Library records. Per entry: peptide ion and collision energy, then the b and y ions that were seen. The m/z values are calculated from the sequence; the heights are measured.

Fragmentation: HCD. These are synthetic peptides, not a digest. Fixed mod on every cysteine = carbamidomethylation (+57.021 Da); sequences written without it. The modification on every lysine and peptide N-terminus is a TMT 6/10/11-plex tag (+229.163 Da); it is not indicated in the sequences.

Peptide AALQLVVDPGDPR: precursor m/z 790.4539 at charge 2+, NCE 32
272.172 (1000) y(2)
1039.635 (230) b(8)
541.273 (220) y(5)
726.471 (110) b(5)
825.540 (110) b(6)
613.387 (100) b(4)
1308.736 (90) b(11)
485.328 (60) b(3)
924.608 (60) b(7)
175.119 (50) y(1)
372.244 (50) b(2)
301.207 (30) b(1)

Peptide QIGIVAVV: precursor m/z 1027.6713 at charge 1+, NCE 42
358.229 (1000) b(1)
528.334 (880) b(3)
641.418 (310) b(4)
471.313 (280) b(2)
740.487 (120) b(5)
500.344 (30) y(5)
811.524 (30) b(6)
217.155 (10) y(2)

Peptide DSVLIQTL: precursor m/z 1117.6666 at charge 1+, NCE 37
531.298 (1000) b(3)
644.382 (990) b(4)
432.229 (610) b(2)
345.197 (290) b(1)
757.466 (250) b(5)
885.524 (100) b(6)
132.102 (10) y(1)

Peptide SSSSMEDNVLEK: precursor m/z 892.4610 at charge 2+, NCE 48
578.298 (1000) b(4)
317.202 (820) b(1)
491.266 (700) b(3)
404.234 (680) b(2)
953.408 (660) b(7)
376.276 (590) y(1)
709.339 (320) b(5)
505.318 (270) y(2)
1067.451 (270) b(8)
838.381 (190) b(6)
618.402 (160) y(3)
717.471 (40) y(4)
831.514 (40) y(5)